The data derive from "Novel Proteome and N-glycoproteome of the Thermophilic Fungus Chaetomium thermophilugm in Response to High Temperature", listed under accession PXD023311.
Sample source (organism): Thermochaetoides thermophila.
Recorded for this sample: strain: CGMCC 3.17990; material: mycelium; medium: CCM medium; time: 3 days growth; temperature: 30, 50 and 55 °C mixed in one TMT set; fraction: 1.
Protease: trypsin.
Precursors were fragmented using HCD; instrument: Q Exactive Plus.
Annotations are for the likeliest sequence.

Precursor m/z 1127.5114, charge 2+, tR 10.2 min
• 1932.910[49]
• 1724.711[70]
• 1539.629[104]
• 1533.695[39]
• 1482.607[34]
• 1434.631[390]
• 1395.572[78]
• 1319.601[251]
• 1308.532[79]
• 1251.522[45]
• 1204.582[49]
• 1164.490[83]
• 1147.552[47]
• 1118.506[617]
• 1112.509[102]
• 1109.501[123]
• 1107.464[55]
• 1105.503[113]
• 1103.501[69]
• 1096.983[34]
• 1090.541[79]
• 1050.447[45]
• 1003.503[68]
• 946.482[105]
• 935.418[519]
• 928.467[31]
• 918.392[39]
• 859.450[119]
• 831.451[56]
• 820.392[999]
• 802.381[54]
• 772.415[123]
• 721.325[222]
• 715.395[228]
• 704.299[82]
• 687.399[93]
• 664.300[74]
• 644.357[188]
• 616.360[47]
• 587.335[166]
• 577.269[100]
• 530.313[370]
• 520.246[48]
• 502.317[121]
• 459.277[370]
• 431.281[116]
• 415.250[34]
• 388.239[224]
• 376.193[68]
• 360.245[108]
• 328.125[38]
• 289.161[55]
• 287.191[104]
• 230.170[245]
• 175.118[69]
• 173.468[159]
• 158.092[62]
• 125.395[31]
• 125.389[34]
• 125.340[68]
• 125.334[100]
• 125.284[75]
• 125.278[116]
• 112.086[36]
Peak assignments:
112.086	imm. R-NH3
158.092	y(1)-NH3
175.118	y(1)
230.170	intact tag
287.191	b(1)
289.161	y(3)
360.245	a(2)
376.193	y(4)
388.239	b(2)
431.281	a(3)
459.277	b(3)
502.317	a(4)
520.246	y(6)
530.313	b(4)
577.269	y(7)
587.335	b(5)
616.360	a(6)
644.357	b(6)
664.300	y(8)
687.399	a(7)
704.299	y(9)-NH3
715.395	b(7)
721.325	y(9)
772.415	b(8)
802.381	y(10)-H2O
820.392	y(10)
831.451	a(9)
859.450	b(9)
918.392	y(11)-NH3
928.467	b(10)-H2O
935.418	y(11)
946.482	b(10)
1003.503	b(11)
1050.447	y(12)
1090.541	b(12)
1107.464	y(13)
1118.506	prec-H2O++
1147.552	b(13)
1164.490	y(14)
1204.582	b(14)
1251.522	y(15)
1308.532	y(16)
1319.601	b(15)
1395.572	y(17)
1434.631	b(16)
1482.607	y(18)
1533.695	b(17)
1539.629	y(19)
1724.711	y(22)
Rank 1: (+229.16)-GTAAGGAGSSGSGGDDVGSGGSSGGR
Match confidence: 99%
Other possibilities: none
Chemical formula: C82[13C]4H141N30[15N]O40; Matched intensity: 87%; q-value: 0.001; Protein match: Lon protease homolog, mitochondrial (PIM1, G0S8D7); Protein positions: 136-161; Taxon: Chaetomium thermophilum; Measured neutral mass: 2253.008 Da; Residues whose order the peaks leave open: G21-S22